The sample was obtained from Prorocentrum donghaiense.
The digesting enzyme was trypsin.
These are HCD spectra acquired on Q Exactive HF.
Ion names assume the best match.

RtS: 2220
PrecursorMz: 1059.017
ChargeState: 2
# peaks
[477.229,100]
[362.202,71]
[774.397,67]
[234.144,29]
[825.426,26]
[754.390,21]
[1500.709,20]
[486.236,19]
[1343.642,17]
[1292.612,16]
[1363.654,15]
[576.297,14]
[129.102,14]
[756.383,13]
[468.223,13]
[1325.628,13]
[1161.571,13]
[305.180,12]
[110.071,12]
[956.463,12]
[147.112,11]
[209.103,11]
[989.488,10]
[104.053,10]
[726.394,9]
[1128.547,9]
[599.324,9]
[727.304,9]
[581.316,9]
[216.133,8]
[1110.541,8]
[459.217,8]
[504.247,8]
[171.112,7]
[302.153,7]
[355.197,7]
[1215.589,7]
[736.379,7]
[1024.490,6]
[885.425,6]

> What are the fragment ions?
147.112 (y1 +K); 234.144 (y2 +S); 305.180 (y3 +A); 362.202 (y4 +G); 477.229 (y5 +D); 576.297 (y6 +V); 774.397 (y8 +PT); 989.488 (y10 +SQ); 1161.571 (y12 +TA); 1292.612 (y13 +M); 1363.654 (y14 +A); 1500.709 (y15 +H); 171.112 (b2 +GL); 302.153 (b3 +M); 504.247 (b5 +TT); 754.390 (b7 +IH); 825.426 (b8 +A); 956.463 (b9 +M); 1128.547 (b11 +TA); 1215.589 (b12 +S); 1343.642 (b13 +Q); 129.102 (y1-H2O); 216.133 (y2-H2O); 459.217 (y5-H2O); 756.383 (y8-H2O); 885.425 (y9-NH3); 486.236 (b5-H2O); 599.324 (b6-H2O); 736.379 (b7-H2O); 1110.541 (b11-H2O); 1325.628 (b13-H2O); 726.394 (a7); 209.103 (internal HA); 104.053 (imm(M)); 110.071 (imm(H))

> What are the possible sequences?
GLMTTIHAMTASQPTVDGASK
Conf.: 99%